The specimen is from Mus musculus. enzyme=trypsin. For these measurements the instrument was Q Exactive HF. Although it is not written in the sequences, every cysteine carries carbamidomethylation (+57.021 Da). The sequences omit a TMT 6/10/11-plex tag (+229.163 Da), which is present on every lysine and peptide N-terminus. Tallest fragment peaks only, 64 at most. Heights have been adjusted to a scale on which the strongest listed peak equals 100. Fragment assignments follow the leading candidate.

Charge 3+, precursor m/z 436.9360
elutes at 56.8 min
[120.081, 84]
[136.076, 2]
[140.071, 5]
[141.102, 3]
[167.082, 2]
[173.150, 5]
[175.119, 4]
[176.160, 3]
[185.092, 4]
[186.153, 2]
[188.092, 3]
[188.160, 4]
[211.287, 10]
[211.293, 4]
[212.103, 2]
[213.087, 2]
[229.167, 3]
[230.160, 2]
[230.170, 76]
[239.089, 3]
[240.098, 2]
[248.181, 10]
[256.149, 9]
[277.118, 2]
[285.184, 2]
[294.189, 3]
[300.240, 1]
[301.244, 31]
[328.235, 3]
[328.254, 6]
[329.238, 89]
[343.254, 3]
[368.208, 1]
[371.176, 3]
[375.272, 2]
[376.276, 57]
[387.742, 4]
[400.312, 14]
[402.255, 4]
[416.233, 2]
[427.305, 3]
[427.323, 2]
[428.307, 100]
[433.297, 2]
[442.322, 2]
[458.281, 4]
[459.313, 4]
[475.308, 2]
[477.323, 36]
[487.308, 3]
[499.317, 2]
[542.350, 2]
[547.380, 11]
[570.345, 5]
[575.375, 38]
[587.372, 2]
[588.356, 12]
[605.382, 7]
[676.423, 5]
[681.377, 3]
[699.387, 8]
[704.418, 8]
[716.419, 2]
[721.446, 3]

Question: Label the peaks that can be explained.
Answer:
376.276: y1
477.323: y2
605.382: y3
329.238: b1
428.307: b2
575.375: b3
704.418: b4
459.313: y2-H2O
230.160: y2-H2O++
587.372: y3-H2O
588.356: y3-NH3
294.189: y3-H2O++
716.419: y4-H2O
301.244: a1
400.312: a2
547.380: a3
676.423: a4
277.118: int FE
120.081: immonium F
230.170: whole tag

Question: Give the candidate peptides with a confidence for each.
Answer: VVFEQTK (99%)

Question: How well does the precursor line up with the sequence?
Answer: Computed m/z 436.9358, giving +0.5 ppm error.